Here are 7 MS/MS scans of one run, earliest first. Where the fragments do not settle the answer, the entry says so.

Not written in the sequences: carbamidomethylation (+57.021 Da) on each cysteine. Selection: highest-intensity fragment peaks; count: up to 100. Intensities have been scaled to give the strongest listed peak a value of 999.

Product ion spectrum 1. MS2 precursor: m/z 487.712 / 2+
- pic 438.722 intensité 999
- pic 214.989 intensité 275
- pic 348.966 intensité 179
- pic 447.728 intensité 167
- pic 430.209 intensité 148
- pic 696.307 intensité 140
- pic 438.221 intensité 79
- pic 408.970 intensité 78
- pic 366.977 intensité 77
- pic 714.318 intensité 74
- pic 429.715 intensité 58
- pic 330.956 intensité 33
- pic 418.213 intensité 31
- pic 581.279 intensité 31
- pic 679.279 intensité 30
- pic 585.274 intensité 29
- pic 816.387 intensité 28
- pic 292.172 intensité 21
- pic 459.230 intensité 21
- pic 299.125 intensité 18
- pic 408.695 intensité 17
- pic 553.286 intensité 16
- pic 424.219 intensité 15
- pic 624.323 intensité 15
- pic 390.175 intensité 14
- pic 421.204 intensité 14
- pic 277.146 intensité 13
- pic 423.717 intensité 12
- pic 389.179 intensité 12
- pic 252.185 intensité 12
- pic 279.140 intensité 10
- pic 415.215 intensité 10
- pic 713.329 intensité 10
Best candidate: R(+6.02)EGS(+79.97)YDR(+6.02) (0.99)
Calculated monoisotopic mass: 973.4057 Da | Explained intensity: 50% | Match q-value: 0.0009 | Protein match: Nuclear receptor coactivator 5 (NCOA5, Q9HCD5) | Position in protein: 123-129 | Taxon: Homo sapiens | Neutral mass: 973.409 Da
Assignments: 459.23 (y3+ +YDR(+6.02)) | 292.17 (b2+ +R(+6.02)E) | 279.14 (y2-NH3+) | 585.27 (y5-H3PO4+) | 714.32 (y6-H3PO4+) | 418.21 (b4-H3PO4+) | 581.28 (b5-H3PO4+) | 696.31 (b6-H3PO4+) | 438.72 (precursor-H3PO4++)

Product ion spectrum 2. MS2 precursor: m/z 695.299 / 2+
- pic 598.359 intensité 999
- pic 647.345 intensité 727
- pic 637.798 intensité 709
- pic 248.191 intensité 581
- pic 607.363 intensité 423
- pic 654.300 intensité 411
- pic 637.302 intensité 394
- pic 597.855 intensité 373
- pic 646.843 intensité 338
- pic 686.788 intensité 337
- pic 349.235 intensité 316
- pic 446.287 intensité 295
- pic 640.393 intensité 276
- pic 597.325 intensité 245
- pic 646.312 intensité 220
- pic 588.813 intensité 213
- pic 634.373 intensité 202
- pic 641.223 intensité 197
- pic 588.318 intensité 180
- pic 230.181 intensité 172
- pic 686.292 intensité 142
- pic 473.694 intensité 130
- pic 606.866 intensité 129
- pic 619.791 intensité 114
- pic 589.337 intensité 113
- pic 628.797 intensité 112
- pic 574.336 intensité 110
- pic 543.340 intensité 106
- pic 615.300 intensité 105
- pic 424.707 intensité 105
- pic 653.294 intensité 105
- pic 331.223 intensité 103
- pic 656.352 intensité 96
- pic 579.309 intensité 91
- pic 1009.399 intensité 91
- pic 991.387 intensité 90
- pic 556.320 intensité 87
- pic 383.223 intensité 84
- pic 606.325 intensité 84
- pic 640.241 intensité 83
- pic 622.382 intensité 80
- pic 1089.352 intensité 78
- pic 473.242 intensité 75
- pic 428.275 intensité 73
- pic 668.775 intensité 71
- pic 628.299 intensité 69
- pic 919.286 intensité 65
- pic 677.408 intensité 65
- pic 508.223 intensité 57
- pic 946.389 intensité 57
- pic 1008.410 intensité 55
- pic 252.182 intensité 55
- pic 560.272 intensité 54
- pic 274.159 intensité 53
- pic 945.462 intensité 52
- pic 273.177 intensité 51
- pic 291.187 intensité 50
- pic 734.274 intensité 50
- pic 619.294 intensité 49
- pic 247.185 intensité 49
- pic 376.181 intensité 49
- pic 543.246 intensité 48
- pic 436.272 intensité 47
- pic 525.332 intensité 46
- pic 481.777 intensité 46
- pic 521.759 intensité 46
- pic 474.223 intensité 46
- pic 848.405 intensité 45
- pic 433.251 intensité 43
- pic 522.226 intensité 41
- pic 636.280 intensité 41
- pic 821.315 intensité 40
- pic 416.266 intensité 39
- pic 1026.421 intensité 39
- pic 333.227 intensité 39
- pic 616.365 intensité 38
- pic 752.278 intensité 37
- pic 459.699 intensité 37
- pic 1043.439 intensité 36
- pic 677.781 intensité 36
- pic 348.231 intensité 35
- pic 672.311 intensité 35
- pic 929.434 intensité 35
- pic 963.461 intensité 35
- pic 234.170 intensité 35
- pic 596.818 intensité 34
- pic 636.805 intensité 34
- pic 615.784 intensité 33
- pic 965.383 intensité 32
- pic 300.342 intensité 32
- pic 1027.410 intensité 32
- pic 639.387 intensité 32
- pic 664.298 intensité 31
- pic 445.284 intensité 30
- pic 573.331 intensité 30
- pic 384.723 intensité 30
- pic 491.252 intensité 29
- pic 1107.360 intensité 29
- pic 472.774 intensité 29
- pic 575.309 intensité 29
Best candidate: QR(+6.02)S(+79.97)MS(+79.97)PTSTPK(+4.03) (0.75); else something else (0.25)
Neutral mass: 1388.583 Da
Assignments: 248.19 (y2+ +PK(+4.03)) | 349.24 (y3+ +T) | 436.27 (y4+ +S) | 634.37 (y6+ +PT) | 291.19 (b2+ +QR(+6.02)) | 230.18 (y2-H2O+) | 331.22 (y3-H2O+) | 616.37 (y6-H2O+) | 273.18 (b2-H2O+) | 274.16 (b2-NH3+) | 491.25 (b4-H3PO4+) | 646.31 (precursor-H3PO4++) | 686.29 (precursor-H2O++) | 686.79 (precursor-NH3++)

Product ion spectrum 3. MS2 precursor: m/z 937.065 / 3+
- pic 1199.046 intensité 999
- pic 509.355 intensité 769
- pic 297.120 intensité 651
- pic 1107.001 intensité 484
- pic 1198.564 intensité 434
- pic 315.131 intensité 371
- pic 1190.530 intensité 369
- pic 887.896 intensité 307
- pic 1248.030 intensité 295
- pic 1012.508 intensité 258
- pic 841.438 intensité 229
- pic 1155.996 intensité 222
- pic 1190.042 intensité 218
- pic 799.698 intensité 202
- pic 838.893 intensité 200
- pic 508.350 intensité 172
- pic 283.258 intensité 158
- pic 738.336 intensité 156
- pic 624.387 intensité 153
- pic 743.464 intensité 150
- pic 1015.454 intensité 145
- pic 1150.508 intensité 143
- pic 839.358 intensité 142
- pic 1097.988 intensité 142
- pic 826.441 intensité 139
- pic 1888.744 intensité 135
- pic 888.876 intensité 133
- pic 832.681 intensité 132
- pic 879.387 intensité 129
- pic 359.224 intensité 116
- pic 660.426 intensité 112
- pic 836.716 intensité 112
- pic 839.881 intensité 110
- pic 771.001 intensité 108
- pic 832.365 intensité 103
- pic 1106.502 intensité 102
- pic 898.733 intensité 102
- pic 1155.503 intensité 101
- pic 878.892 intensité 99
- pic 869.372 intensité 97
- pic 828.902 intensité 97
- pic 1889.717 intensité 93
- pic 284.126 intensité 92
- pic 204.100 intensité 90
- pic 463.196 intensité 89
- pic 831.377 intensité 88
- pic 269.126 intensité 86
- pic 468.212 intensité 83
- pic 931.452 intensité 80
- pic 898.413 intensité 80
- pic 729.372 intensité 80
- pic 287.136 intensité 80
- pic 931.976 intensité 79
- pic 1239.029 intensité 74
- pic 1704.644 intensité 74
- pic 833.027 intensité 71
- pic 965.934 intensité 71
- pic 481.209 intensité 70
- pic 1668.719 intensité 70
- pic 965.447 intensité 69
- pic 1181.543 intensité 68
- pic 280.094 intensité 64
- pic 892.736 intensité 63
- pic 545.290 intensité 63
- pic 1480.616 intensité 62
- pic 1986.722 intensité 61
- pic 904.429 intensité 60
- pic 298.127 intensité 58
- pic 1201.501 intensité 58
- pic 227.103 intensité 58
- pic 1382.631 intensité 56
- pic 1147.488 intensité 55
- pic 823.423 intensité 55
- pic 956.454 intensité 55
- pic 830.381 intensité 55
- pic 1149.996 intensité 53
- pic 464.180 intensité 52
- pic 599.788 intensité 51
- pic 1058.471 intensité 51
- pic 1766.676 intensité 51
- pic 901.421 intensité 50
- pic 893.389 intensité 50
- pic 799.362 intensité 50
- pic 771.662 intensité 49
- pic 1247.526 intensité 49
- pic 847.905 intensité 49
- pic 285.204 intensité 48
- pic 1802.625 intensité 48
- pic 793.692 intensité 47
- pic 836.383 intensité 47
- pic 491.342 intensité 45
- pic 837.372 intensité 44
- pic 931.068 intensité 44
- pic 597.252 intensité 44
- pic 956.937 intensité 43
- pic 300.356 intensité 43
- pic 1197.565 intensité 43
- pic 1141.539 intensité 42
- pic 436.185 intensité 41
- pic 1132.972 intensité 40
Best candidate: EGQPSPADEK(+4.03)GNDS(+79.97)DGEGESDDPEK(+4.03)K(+4.03) (0.99)
Calculated monoisotopic mass: 2808.1636 Da | Explained intensity: 49% | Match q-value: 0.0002 | Protein match: Vacuolar protein sorting-associated protein 4B (VPS4B, O75351) | Position in protein: 89-114 | Taxon: Homo sapiens | Neutral mass: 2808.173 Da
Assignments: 283.26 (y2+ +K(+4.03)K(+4.03)) | 509.36 (y4+ +PE) | 624.39 (y5+ +D) | 826.44 (y7+ +SD) | 1012.51 (y9+ +GE) | 1141.54 (y10+ +E) | 1198.56 (y11+ +G) | 599.79 (y11++) | 1766.68 (y16+) | 1156.00 (y21++) | 1248.03 (y23++ +PS) | 315.13 (b3+ +EGQ) | 491.34 (y4-H2O+) | 1181.54 (y11-NH3+) | 1382.63 (y13-H3PO4+) | 1668.72 (y16-H3PO4+) | 965.45 (y18-H3PO4++) | 1058.47 (y20-H3PO4++) | 1107.00 (y21-H3PO4++) | 1147.49 (y21-NH3++) | 1150.51 (y22-H3PO4++) | 1199.05 (y23-H3PO4++) | 1239.03 (y23-H2O++) | 297.12 (b3-H2O+) | 481.21 (b5-H2O+) | 287.14 (a3+) | 931.07 (precursor-H2O+++) | 227.10 (internal PE) | 284.13 (internal PAD) | 359.22 (internal PEK(+4.03)) | 468.21 (internal PSPAD) | 545.29 (internal PADEK(+4.03)) | 597.25 (internal PSPADE)

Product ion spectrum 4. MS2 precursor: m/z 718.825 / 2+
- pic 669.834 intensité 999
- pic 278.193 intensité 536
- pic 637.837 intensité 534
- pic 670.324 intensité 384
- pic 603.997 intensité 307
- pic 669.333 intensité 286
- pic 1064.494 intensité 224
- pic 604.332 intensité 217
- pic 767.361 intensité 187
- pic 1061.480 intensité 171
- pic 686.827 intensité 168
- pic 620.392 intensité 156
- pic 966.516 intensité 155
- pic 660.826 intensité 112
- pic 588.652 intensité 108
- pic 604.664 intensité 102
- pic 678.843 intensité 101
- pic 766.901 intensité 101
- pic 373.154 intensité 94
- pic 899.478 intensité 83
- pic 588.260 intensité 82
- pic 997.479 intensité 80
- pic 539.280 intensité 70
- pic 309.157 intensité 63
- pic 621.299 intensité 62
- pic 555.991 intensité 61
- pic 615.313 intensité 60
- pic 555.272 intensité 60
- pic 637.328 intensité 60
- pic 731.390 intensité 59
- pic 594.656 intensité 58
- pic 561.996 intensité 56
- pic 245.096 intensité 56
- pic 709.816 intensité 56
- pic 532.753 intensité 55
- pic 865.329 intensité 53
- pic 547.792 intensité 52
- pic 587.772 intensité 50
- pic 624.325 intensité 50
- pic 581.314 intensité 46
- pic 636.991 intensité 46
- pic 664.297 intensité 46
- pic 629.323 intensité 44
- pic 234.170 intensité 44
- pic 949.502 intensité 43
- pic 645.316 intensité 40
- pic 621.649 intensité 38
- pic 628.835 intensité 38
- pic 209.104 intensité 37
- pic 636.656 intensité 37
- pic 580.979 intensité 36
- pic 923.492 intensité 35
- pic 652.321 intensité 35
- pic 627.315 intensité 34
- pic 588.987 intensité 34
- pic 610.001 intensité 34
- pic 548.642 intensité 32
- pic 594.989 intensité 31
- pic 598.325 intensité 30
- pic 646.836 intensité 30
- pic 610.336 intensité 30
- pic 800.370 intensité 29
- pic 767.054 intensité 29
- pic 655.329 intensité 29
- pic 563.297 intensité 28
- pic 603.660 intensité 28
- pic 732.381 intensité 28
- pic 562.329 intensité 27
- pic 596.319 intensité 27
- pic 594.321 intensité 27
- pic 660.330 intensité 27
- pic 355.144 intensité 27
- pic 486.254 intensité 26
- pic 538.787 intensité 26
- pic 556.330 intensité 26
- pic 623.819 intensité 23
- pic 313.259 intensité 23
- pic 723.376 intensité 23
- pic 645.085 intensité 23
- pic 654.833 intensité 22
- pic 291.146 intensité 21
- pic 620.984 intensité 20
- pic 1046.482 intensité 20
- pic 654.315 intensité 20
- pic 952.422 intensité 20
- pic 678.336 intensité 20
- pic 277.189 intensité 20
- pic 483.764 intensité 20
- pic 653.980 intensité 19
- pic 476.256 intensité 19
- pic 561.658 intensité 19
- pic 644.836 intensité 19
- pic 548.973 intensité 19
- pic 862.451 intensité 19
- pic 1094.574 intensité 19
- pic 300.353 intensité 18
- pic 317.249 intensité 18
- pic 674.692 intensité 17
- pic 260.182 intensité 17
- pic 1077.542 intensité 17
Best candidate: M(+15.99)PQPSSGR(+6.02)ES(+79.97)PR(+6.02) (0.65); else something else (0.35)
Neutral mass: 1435.635 Da
Assignments: 278.19 (y2+ +PR(+6.02)) | 1064.49 (y9+) | 532.75 (y9++) | 645.32 (y11++ +PQ) | 245.10 (b2+ +M(+15.99)P) | 373.15 (b3+ +Q) | 260.18 (y2-H2O+) | 476.26 (y4-H3PO4+) | 966.52 (y9-H3PO4+) | 1046.48 (y9-H2O+) | 483.76 (y9-H3PO4++) | 1094.57 (y10-H3PO4+) | 547.79 (y10-H3PO4++) | 587.77 (y10-H2O++) | 588.26 (y10-NH3++) | 596.32 (y11-H3PO4++) | 309.16 (b3-CH4SO+) | 355.14 (b3-H2O+) | 1061.48 (b10-H3PO4+) | 669.83 (precursor-H3PO4++) | 686.83 (precursor-CH4SO++) | 709.82 (precursor-H2O++)

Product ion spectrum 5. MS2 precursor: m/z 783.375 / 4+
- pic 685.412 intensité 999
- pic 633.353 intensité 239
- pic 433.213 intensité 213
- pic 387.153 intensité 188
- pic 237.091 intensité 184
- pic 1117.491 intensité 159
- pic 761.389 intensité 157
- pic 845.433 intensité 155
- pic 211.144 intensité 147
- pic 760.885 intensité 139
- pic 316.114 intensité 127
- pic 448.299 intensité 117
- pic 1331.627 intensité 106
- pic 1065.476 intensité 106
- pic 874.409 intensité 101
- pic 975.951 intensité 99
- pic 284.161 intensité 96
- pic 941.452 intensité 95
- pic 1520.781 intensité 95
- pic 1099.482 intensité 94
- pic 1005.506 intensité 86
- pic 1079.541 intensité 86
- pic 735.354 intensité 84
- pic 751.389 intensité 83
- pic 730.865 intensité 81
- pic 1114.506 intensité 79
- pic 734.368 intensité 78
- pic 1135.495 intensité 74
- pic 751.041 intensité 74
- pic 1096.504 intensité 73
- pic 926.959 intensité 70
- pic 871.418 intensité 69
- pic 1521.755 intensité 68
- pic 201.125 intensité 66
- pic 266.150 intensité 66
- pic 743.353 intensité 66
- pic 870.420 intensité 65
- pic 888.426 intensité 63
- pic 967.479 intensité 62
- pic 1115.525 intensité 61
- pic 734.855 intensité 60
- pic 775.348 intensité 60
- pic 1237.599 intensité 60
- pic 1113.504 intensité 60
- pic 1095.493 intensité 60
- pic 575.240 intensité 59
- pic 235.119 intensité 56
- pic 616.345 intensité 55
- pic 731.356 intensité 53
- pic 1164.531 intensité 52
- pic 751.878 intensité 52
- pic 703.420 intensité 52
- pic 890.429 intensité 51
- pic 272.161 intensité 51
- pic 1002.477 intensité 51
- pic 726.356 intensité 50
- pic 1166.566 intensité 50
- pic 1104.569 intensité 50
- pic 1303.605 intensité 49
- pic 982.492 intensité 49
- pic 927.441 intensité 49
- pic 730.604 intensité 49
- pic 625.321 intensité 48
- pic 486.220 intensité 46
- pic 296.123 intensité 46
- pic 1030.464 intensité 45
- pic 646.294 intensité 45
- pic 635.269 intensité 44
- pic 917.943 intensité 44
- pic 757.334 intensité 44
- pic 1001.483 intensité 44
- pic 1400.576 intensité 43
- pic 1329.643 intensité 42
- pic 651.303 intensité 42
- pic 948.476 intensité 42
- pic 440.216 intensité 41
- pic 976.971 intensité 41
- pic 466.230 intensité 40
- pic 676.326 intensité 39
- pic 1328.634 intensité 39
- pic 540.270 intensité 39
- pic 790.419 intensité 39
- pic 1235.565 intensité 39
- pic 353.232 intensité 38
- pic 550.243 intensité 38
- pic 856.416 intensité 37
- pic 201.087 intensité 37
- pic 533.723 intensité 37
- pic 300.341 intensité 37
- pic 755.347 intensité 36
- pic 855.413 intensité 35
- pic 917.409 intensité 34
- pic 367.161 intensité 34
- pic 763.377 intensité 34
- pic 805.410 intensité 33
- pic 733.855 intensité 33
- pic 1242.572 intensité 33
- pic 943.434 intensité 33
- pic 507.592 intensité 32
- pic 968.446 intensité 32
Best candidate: LPPAAAEHS(+79.97)PQTAAGMPSVASPHPDPQEQK(+4.03) (0.55); else LPPAAAEHSPQT(+79.97)AAGMPSVASPHPDPQEQK(+4.03) (0.30)
The site of the modification is ambiguous.
Protein match: Zinc finger protein 40 (HIVEP1, P15822) | Position in protein: 2333-2362 | Taxon: Homo sapiens | Neutral mass: 3129.471 Da
Assignments, taking the likeliest candidate: 633.35 (y5+) | 845.43 (y7+ +PD) | 982.49 (y8+ +H) | 1079.54 (y9+ +P) | 540.27 (y9++) | 1166.57 (y10+ +S) | 1237.60 (y11+ +A) | 1520.78 (y14+ +PSV) | 760.89 (y14++) | 507.59 (y14+++) | 890.43 (y17++ +AGM) | 726.36 (y21+++) | 211.14 (b2+ +LP) | 731.36 (y6-NH3+) | 751.88 (y14-H2O++) | 967.48 (y19-H2O++) | 856.42 (b9-H3PO4+) | 761.39 (y14++ 13C)

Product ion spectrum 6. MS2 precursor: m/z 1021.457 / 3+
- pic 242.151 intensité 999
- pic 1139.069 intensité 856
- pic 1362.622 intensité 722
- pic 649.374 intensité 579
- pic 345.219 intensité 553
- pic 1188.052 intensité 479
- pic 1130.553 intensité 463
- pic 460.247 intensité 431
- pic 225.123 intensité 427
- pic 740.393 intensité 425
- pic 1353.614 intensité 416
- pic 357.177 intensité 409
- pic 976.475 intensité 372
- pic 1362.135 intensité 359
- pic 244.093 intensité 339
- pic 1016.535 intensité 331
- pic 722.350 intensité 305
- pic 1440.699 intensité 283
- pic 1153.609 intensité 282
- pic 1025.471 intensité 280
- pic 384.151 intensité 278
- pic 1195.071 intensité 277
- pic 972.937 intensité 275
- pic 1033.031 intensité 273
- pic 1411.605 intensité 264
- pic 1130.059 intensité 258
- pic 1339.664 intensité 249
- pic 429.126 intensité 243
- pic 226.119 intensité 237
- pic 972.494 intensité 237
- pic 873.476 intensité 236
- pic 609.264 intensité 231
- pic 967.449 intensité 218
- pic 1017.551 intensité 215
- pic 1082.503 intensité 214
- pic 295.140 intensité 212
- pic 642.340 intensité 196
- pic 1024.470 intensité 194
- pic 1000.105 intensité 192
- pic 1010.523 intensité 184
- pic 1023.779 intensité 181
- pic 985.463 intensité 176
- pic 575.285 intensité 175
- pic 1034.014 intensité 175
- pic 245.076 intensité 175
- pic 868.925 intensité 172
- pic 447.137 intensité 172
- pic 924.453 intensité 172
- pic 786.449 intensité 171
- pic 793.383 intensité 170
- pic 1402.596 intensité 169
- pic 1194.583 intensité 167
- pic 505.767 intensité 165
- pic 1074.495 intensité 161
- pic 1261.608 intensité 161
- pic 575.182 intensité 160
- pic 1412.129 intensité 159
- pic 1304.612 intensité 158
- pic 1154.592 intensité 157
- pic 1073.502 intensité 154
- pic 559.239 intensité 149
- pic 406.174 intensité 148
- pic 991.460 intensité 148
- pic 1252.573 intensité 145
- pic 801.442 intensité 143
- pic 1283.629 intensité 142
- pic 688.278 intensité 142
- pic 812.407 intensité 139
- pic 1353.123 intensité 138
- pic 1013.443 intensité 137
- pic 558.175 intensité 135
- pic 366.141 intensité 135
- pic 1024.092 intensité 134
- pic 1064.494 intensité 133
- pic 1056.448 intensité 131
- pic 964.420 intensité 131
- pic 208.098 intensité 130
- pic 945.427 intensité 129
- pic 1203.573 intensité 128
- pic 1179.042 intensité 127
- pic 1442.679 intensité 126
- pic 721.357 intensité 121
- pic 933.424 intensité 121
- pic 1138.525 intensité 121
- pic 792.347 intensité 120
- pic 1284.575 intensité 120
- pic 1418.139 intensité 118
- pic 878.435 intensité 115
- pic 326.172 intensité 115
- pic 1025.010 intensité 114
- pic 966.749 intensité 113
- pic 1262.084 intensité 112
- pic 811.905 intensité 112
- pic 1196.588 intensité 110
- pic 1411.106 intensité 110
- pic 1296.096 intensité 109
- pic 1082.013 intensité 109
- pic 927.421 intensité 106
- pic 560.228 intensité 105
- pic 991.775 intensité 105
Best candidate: IQDSDEPDLSQNS(+79.97)ITGEHSQLLDDGHK(+4.03) (0.85); else IQDSDEPDLSQNSIT(+79.97)GEHSQLLDDGHK(+4.03) (0.10)
The site of the modification is ambiguous.
Calculated monoisotopic mass: 3061.3452 Da | Explained intensity: 47% | Protein match: Isoform 2 of Solute carrier family 12 member 6 (SLC12A6, Q9UHW9-2) | Position in protein: 33-59 | Taxon: Homo sapiens | Neutral mass: 3061.349 Da
Assignments, taking the likeliest candidate: 345.22 (y3+ +GHK(+4.03)) | 460.25 (y4+ +D) | 801.44 (y7+ +LLD) | 1016.54 (y9+ +SQ) | 1153.61 (y10+ +H) | 1339.66 (y12+ +GE) | 1440.70 (y13+ +T) | 1025.47 (y18++) | 1082.01 (y19++ +L) | 1188.05 (y21++ +PD) | 1252.57 (y22++ +E) | 1353.61 (y24++ +SD) | 1411.11 (y25++ +D) | 242.15 (b2+ +IQ) | 357.18 (b3+ +D) | 559.24 (b5+ +SD) | 688.28 (b6+ +E) | 1013.44 (b9+ +PDL) | 811.91 (y15-H3PO4++) | 868.93 (y16-H3PO4++) | 972.94 (y17-H2O++) | 976.48 (y18-H3PO4++) | 1033.03 (y19-H3PO4++) | 1073.50 (y19-NH3++) | 1139.07 (y21-H3PO4++) | 1179.04 (y21-H2O++) | 1203.57 (y22-H3PO4++) | 1304.61 (y24-H3PO4++) | 1362.14 (y25-H3PO4++) | 1402.60 (y25-NH3++) | 225.12 (b2-NH3+) | 1411.61 (b13-H3PO4+) | 244.09 (internal QD) | 245.08 (internal DE) | 326.17 (internal PDL) | 447.14 (internal DSDE) | 812.41 (y15-H3PO4++ 13C)

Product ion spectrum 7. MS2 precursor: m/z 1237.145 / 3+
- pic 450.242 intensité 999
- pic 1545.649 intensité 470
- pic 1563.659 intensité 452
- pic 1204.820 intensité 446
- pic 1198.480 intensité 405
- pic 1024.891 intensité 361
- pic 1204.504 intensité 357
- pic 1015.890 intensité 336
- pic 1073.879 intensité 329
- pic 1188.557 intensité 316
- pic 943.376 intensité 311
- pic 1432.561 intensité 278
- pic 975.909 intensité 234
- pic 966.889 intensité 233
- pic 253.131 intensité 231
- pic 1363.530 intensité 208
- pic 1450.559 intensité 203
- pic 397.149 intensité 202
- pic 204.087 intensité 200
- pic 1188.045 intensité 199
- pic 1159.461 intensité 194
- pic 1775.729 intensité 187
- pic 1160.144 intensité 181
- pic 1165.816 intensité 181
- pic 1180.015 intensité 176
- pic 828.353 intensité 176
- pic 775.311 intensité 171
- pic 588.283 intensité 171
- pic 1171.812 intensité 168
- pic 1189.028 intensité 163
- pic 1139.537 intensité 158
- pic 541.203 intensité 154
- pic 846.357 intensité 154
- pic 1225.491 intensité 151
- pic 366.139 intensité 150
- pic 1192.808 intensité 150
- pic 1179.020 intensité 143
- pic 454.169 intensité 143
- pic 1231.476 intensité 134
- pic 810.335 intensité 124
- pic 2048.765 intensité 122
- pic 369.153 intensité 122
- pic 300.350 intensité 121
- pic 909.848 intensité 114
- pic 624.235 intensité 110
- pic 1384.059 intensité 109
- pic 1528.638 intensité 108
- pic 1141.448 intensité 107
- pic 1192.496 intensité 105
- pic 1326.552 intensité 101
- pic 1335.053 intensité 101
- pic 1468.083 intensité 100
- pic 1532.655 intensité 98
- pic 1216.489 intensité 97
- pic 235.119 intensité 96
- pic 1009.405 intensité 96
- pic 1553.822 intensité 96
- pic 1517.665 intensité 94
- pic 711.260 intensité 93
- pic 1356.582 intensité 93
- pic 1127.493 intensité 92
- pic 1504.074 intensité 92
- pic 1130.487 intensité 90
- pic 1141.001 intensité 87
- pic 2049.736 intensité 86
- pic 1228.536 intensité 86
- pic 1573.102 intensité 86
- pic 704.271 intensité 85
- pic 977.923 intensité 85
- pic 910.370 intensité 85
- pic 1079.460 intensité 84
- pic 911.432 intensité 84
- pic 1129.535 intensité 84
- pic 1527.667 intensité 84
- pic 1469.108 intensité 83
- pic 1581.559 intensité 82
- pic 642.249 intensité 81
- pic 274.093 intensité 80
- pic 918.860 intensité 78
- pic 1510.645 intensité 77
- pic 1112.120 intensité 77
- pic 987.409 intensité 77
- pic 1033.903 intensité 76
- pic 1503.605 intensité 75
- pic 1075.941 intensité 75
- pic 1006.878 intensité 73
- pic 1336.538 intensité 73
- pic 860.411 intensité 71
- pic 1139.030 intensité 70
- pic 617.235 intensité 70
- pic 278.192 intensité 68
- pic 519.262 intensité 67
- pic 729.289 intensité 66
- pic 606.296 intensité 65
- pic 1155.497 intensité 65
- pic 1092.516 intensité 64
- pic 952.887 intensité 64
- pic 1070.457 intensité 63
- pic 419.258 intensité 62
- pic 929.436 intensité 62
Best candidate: DSGHGSTSVDSEGFSIPDTGSHCS(+79.97)SEYAASS(+79.97)PGDR(+6.02) (0.80); else DSGHGSTSVDSEGFSIPDTGS(+79.97)HCSSEYAASS(+79.97)PGDR(+6.02) (0.10)
The site of the modification is ambiguous.
Protein match: Mismatch repair endonuclease PMS2 (PMS2, P54278) | Position in protein: 493-527 | Taxon: Homo sapiens | Neutral mass: 3708.413 Da
Assignments, taking the likeliest candidate: 450.24 (y4+) | 617.24 (y5+ +S(+79.97)) | 704.27 (y6+ +S) | 775.31 (y7+ +A) | 846.36 (y8+ +A) | 1009.41 (y9+ +Y) | 1225.49 (y11+ +SE) | 2049.74 (y18+) | 1073.88 (y19++ +P) | 397.15 (b4+) | 454.17 (b5+ +G) | 541.20 (b6+ +S) | 642.25 (b7+ +T) | 729.29 (b8+ +S) | 828.35 (b9+ +V) | 943.38 (b10+ +D) | 1159.46 (b12+ +SE) | 1216.49 (b13+ +G) | 1363.53 (b14+ +F) | 1450.56 (b15+ +S) | 1563.66 (b16+ +I) | 1775.73 (b18+ +PD) | 1079.46 (b22++) | 1432.56 (b27++) | 519.26 (y5-H3PO4+) | 606.30 (y6-H3PO4+) | 911.43 (y9-H3PO4+) | 1127.49 (y11-H3PO4+) | 918.86 (y17-H3PO4++) | 2048.77 (y19-H3PO4+) | 1024.89 (y19-H3PO4++) | 1335.05 (y25-H3PO4++) | 624.24 (b7-H2O+) | 711.26 (b8-H2O+) | 810.34 (b9-H2O+) | 1141.45 (b12-H2O+) | 1198.48 (b13-H2O+) | 1545.65 (b16-H2O+) | 1070.46 (b22-H2O++) | 369.15 (a4+) | 1231.48 (precursor-NH3+++)

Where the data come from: The analysed material came from Homo sapiens. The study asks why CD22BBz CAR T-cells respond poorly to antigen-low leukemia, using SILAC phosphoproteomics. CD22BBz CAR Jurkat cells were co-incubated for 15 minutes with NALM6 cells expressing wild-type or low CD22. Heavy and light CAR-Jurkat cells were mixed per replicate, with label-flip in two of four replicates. Conditions of this sample: strain: Jurkat (CD22BBz CAR clone) co-incubated with NALM6; material: cells; time: 15 min co-incubation; extract: phosphopeptides (TiO2 and Fe-NTA enrichment); fraction: high pH fraction 11. Peptides were produced with trypsin as the protease. Tandem mass spectra were obtained on Q Exactive HF-X by means of HCD fragmentation.